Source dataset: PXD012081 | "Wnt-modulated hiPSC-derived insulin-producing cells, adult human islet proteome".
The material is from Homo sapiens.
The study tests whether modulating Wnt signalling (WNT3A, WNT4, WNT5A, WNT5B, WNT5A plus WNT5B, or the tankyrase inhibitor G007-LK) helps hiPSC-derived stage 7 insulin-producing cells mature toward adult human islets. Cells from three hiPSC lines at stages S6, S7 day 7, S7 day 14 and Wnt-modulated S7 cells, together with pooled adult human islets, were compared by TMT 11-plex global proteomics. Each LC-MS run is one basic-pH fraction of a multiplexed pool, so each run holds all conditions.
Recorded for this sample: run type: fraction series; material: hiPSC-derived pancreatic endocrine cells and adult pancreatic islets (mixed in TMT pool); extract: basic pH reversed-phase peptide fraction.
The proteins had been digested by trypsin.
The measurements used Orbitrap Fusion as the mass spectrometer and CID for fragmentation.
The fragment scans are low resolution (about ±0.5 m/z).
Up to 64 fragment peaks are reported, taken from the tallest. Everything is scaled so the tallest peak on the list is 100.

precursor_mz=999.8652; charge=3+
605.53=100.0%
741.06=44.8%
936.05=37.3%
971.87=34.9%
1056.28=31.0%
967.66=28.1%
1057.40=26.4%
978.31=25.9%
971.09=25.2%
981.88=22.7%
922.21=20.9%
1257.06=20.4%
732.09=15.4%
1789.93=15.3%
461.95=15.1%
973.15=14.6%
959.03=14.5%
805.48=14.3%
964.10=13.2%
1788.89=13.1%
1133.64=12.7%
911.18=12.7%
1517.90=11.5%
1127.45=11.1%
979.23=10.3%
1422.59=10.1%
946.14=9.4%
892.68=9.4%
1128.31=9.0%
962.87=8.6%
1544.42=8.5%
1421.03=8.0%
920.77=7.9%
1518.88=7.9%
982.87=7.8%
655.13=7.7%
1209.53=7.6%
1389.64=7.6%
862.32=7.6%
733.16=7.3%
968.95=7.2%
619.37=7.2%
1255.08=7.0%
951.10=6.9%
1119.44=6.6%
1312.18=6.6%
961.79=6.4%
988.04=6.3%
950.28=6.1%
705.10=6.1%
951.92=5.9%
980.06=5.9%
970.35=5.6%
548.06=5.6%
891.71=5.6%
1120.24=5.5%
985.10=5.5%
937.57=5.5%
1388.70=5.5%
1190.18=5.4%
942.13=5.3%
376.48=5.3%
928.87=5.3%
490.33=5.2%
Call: (+229.16)-YGK(+229.16)DATN(+0.98)VGDEGGFAPNILENK(+229.16), probable
Modified residues: a TMT 6/10/11-plex tag on the N-terminus, a TMT 6/10/11-plex tag on K3, deamidation on N7 and a TMT 6/10/11-plex tag on K22
Chemical formula: C124[13C]12H212N29[15N]3O43
Theoretical neutral mass: 2996.5700 Da
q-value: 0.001
Protein's organism: Homo sapiens
Residues the ladder does not order: Y1-D4, A5-N7, V8-D10, P16-I18, N21-K22
Peak identities: 490.33 [y2]; 619.37 [y3]; 732.09 [y4]; 1056.28 [y7]; 1127.45 [y8]; 1388.70 [y11]; 1788.89 [y15]; 922.21 [b4]; 461.95 [b4^2]; 1209.53 [b7]; 605.53 [b7^2]; 741.06 [b10^2]; 805.48 [b11^2]; 862.32 [b13^2]; 936.05 [b14^2]; 971.87 [b15^2]; 1133.64 [b18^2]; 1190.18 [b19^2]; 962.87 [b15-17^2 or b15-18^2]; 733.16 [y4 13C]; 1057.40 [y7 13C]; 1128.31 [y8 13C]; 1789.93 [y15 13C]